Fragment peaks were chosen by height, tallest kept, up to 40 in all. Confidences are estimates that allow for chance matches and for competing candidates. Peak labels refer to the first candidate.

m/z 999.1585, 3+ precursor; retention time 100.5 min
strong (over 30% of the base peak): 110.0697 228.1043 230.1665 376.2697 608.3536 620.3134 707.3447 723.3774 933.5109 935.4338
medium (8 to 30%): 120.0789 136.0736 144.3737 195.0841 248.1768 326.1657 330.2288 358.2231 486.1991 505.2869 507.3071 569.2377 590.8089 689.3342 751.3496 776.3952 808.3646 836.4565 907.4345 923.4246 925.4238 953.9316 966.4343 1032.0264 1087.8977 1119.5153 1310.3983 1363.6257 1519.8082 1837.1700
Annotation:
110.0697  imm(H)
120.0789  imm(F)
195.0841  int HG
230.1665  cleaved tag
326.1657  int PLD
330.2288  a(1)
358.2231  b(1)
376.2697  y(1)
505.2869  b(2)
507.3071  y(2)
608.3536  y(3)
620.3134  b(3)
689.3342  b(4)-H2O
707.3447  b(4)
723.3774  y(4)
836.4565  y(5)
907.4345  a(6)
933.5109  y(6)
935.4338  b(6)
966.4343  b(16)-H2O²⁺
1119.5153  b(8)
1363.6257  b(10)
Top candidate: (+229.16)-QFDSPMPSPFHGGSFTLPLDTMK(+229.16) - 90%
Modifications: a TMT 6/10/11-plex tag on the N-terminus and a TMT 6/10/11-plex tag on K23
Calculated monoisotopic mass: 2994.5025 Da
Intensity explained: 75%
Backbone bonds with an ion: 13 of 22
From protein: Microtubule-associated protein 2 (Map2, P20357)
Position in protein: 306-328
Protein's organism: Mus musculus
Measured neutral mass: 2994.454 Da

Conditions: This one is from Mus musculus. Experimental condition: run type: fraction series; material: striatum; mixed conditions: vehicle + L-dopa and sitagliptin + L-dopa; fraction: fraction 03. Digestion protease: trypsin. The spectra come from Orbitrap Exploris 240, and fragmentation was by HCD.